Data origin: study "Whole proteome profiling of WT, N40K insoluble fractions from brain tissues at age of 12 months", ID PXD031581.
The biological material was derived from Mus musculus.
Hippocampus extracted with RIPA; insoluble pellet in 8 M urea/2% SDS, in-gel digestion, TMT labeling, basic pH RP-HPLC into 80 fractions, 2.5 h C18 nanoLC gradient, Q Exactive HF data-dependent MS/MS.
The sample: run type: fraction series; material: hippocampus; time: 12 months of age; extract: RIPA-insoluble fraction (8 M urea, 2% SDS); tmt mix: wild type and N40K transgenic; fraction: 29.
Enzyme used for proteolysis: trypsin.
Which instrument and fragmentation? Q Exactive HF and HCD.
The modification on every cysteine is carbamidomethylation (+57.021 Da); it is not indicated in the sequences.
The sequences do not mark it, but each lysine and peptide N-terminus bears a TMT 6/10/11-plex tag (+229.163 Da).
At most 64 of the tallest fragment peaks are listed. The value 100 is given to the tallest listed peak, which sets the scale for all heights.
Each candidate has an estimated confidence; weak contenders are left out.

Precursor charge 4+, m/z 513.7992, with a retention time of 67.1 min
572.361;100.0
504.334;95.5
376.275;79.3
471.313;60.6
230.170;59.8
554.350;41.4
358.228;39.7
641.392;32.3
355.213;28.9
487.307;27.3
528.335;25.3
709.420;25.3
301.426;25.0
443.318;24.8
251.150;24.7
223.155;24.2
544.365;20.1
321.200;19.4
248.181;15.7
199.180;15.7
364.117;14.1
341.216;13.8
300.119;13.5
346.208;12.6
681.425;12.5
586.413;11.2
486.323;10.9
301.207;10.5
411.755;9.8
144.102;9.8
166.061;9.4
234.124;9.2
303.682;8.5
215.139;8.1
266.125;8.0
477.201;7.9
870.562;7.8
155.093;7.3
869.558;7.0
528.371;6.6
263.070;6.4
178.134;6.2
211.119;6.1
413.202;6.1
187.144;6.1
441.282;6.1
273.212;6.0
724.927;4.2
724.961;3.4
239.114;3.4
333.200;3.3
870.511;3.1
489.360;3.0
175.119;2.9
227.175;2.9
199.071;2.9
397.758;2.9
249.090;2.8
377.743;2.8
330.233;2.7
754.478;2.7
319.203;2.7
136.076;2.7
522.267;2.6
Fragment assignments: 376.28: y1; 504.33: y2; 641.39: y3; 321.20: y3^2; 754.48: y4; 377.74: y4^2; 301.21: b1; 358.23: b2; 471.31: b3; 572.36: b4; 709.42: b5; 355.21: b5^2; 411.76: b6^2; 486.32: y2-H2O; 487.31: y2-NH3; 554.35: b4-H2O; 346.21: b5-H2O^2; 273.21: a1; 330.23: a2; 443.32: a3; 544.37: a4; 681.43: a5; 187.14: int. LT-CO; 199.18: int. II-CO; 211.12: int. TH-CO; 215.14: int. LT; 223.16: int. HI-CO; 227.18: int. II; 239.11: int. TH; 249.09: int. TM(ox); 251.15: int. HI; 263.07: int. M(ox)D; 266.13: int. HQ; 364.12: int. TM(ox)D; 477.20: int. ITM(ox)D; 230.17: tag ion
Interpretation: AGLTHIITM(ox)DLHQK (50%); AGLTHLITM(ox)DLHQK (50%)